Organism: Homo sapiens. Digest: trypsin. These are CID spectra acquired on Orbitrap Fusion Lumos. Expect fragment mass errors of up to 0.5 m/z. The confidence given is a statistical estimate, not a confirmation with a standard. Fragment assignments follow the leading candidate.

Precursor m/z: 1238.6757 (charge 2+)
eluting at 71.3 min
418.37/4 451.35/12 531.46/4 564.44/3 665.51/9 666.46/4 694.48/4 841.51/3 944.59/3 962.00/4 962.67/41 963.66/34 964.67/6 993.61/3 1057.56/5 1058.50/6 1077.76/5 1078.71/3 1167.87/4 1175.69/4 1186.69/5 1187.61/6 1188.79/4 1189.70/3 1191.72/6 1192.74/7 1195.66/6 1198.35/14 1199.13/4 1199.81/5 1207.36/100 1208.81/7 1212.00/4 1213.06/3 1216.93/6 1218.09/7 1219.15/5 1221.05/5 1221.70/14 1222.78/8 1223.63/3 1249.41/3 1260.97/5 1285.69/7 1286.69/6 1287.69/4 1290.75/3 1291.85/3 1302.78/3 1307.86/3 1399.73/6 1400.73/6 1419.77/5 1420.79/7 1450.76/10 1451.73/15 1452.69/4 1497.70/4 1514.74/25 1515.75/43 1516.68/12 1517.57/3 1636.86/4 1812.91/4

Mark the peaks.
b1 (418.37), y1 (451.35), b2 (531.46), y2 (564.44), y3 (665.51), b3 (694.48), b4 (841.51), y6-18 (944.59), y6 (962.67), b6 (1057.56), y7 (1077.76), y7 iso1 (1078.71), b7 (1186.69), y8 (1191.72), b8 (1285.69), b8 iso1 (1286.69), y9 (1290.75), b9 (1399.73), b9 iso1 (1400.73), y10 (1419.77), b10-17 (1497.70), b10 (1514.74)

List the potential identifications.
1. (tmtpro)-ILYM(ox)TDEVNDPSLTIK(tmtpro) (confidence 0.99)

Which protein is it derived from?
Cytochrome c oxidase subunit 2 (MT-CO2, P00403), residues 83 to 98.

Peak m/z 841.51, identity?
The peak at m/z 841.51 is the ion b4, which here means the first 4 residues (ILYM), charge 1+.

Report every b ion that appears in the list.
b1, b2, b3, b4, b6, b7, b8, b9 and b10.